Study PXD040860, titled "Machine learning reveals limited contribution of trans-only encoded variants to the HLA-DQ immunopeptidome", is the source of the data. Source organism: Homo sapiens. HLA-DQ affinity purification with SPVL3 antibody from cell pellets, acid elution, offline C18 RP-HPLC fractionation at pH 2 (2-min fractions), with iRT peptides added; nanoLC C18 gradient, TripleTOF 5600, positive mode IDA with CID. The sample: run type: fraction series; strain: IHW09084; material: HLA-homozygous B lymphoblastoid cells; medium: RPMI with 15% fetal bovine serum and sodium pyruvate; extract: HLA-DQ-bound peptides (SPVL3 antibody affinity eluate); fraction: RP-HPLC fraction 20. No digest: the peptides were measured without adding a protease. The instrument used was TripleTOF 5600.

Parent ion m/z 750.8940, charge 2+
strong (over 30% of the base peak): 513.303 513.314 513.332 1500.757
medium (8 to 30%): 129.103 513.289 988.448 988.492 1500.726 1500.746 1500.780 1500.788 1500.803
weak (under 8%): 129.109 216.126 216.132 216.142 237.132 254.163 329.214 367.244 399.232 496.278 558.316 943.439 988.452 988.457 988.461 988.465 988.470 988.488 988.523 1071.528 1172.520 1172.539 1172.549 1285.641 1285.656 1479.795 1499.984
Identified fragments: 216.132 = b2, 329.214 = b3, 367.244 = internal PRL, 399.232 = y3-NH3, 496.278 = y4-NH3, 513.314 = y4, 558.316 = b5, 943.439 = y7, 988.470 = b8, 1071.528 = y8, 1172.549 = y9, 1285.656 = y10, 1500.780 = precursor
Putative peptide: SKITQWEDPRLQ (0.90)
PTMs: none | Intensity explained: 36% | Bond coverage: 5 of 11 | Protein: E3 ubiquitin-protein ligase NEDD4-like (NEDD4L, Q96PU5) | Location: 571-582 | Protein's organism: Homo sapiens